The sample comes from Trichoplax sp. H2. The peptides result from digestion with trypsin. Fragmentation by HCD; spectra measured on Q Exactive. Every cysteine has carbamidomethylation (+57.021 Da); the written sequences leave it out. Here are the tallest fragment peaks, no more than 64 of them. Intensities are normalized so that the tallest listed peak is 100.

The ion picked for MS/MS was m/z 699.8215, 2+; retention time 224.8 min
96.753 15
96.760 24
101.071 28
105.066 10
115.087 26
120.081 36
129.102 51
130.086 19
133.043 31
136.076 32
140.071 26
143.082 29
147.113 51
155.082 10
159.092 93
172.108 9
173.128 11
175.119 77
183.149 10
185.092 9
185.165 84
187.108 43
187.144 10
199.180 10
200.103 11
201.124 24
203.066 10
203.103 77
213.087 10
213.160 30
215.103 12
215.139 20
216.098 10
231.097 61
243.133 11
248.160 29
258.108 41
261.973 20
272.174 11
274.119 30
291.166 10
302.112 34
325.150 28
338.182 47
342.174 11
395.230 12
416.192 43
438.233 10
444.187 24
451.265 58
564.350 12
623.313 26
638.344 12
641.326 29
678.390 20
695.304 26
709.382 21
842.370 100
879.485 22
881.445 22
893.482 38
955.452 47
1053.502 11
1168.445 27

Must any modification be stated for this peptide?
No reportable modification.

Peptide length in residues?
A total of 12 residues.

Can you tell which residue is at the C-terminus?
The residue is lysine (K).

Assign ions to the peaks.
147.113 (y1 +K) | 248.160 (y2 +T) | 695.304 (y6) | 842.370 (y7 +F) | 955.452 (y8 +I) | 143.082 (b2 +AA) | 258.108 (b3 +D) | 444.187 (b4 +W) | 129.102 (y1-H2O) | 130.086 (y1-NH3) | 115.087 (a2) | 416.192 (a4) | 120.081 (F immonium) | 159.092 (W immonium)

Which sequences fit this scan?
AADWIFSNDMTK
ID confidence: 0.99

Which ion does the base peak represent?
The ion y7 accounts for m/z 842.370: the last 7 residues (FSNDMTK), charge 1+.

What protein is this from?
Sarcosine dehydrogenase, mitochondrial (TRIADDRAFT_53512, B3RPF1, Trichoplax adhaerens), residues 653 to 664.